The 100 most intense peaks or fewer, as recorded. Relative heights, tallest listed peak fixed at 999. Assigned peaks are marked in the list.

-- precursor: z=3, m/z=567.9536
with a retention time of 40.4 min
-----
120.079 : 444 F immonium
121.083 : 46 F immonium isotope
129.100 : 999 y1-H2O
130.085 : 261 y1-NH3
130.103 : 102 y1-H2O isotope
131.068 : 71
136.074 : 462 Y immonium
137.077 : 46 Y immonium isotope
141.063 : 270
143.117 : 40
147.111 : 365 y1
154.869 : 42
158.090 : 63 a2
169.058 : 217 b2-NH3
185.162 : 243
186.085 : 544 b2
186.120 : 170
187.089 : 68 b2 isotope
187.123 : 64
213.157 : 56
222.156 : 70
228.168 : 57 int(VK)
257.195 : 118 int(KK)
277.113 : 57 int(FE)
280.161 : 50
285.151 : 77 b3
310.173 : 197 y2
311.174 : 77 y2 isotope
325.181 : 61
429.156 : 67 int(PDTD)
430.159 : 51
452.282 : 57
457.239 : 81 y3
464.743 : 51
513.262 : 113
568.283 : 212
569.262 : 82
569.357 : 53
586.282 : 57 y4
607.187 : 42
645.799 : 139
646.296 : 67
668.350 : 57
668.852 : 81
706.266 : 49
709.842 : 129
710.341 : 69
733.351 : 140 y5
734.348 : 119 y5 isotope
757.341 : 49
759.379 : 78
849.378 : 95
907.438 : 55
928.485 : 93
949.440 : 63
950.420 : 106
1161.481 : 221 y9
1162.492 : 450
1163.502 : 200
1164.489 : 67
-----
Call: ANVKKPDTDFEFYK
Probability correct: 99%
Alternatives: n/a
Modifications: none
Calculated monoisotopic mass: 1700.8410 Da
Precursor mass error: -1.2 ppm
Share of listed intensity explained: 57%
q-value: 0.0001
Protein's organism: Arabidopsis thaliana
Precursor neutral mass: 1700.839 Da
Residues whose order the peaks leave open: A1-N2, P6-D9

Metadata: Sample from Arabidopsis thaliana. Peptides were generated by digestion with trypsin. Instrument = Orbitrap Exploris 480; fragmentation = HCD.